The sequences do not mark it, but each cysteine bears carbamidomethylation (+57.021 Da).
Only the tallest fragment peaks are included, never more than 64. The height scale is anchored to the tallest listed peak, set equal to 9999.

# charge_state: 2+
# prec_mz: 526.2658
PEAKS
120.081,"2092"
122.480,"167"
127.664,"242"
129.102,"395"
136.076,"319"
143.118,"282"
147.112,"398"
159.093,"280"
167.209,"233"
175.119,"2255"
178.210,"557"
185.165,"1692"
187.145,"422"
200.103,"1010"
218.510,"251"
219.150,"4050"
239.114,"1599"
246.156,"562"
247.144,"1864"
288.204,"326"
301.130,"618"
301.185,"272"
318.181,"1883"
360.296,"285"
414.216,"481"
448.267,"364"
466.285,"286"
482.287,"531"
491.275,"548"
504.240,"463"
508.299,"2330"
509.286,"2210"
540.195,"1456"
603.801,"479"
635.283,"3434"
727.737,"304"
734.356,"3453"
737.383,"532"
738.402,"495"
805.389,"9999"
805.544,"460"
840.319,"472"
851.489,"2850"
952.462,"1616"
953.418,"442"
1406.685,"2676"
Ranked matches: {"VFAVMEEAR": 0.99}
PTMs: none
Molecular formula: C46H74N12O14S
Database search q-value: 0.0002
Precursor neutral mass: 1050.517 Da
Stretches of unproven order: none
Identified fragments: 175.119 (y1), 246.156 (y2), 504.240 (y4), 635.283 (y5), 734.356 (y6), 805.389 (y7), 952.462 (y8), 247.144 (b2), 318.181 (b3), 219.150 (a2), 120.081 (imm(F))

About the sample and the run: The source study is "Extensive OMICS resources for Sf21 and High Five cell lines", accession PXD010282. The study's record names Spodoptera frugiperda and Trichoplusia ni. The sample: strain: High Five; material: cells; extract: tryptic peptides, high pH reversed-phase prefractionated; method: MaxQuant Andromeda peak list, HCD FTMS. Protease: trypsin. Where isotope peaks gave a fragment's charge, it was converted to its singly charged m/z.